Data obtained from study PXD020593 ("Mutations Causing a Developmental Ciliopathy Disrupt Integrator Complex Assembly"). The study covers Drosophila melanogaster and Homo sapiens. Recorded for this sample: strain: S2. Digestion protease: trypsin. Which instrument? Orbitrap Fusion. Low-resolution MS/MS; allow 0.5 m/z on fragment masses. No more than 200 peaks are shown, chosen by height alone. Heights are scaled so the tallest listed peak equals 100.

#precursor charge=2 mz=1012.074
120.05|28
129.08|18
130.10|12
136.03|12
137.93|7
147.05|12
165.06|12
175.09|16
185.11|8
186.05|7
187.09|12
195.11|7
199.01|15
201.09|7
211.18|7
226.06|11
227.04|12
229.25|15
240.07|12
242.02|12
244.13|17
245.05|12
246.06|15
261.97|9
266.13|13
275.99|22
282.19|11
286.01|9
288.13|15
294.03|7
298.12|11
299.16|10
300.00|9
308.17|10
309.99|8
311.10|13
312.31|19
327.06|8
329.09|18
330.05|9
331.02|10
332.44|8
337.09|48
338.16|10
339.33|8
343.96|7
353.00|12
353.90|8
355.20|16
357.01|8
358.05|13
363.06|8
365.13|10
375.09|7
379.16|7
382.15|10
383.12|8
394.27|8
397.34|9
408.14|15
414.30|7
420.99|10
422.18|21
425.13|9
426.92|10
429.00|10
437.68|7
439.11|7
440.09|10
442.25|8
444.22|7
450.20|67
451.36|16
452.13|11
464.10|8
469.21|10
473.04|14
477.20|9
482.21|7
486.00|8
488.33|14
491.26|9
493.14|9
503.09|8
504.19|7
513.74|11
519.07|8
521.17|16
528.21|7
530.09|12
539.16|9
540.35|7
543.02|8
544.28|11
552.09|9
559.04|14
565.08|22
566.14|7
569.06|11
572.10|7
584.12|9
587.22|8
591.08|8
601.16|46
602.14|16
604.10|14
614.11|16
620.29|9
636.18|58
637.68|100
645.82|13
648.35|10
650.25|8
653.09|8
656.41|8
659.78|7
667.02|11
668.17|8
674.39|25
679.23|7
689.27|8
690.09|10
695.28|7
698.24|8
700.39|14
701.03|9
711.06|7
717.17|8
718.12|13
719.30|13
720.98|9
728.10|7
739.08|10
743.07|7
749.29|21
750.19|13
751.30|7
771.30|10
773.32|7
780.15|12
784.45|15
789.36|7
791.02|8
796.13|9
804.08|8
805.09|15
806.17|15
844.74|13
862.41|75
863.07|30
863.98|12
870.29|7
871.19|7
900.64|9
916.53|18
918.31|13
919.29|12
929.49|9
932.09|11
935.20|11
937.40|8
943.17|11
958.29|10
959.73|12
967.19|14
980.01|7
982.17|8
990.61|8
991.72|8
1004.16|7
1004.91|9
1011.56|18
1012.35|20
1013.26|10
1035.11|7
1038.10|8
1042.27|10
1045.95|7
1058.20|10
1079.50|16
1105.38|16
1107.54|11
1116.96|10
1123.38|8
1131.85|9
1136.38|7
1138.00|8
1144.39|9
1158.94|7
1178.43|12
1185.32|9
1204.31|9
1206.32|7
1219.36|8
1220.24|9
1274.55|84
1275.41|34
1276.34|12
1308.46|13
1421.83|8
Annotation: 175.09 [y1 +R] | 275.99 [y2 +T] | 601.16 [y5 +PPM] | 700.39 [y6 +V] | 771.30 [y7 +A] | 870.29 [y8 +V] | 1274.55 [y12] | 637.68 [y12++] | 862.41 [y17++] | 300.00 [b3 +DIA] | 565.08 [b6 +PPA] | 636.18 [b7 +A] | 749.29 [b8 +I] | 584.12 [y5-NH3] | 379.16 [b4-H2O] | 201.09 [a2] | 566.14 [b6 isotope] | 602.14 [y5 isotope] | 750.19 [b8 isotope] | 1275.41 [y12 isotope]
Hits:
1. DIAPPAAIPPLPVAVPPMTR: high, 99%
Mods: none; Calculated mass: 2022.1336 Da; Intensity explained: 22%; Backbone bonds with an ion: 10 of 19; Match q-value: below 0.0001; Protein: Epidermal growth factor receptor pathway substrate clone 15, isoform A (Eps-15, Q9W111); Protein positions: 258-277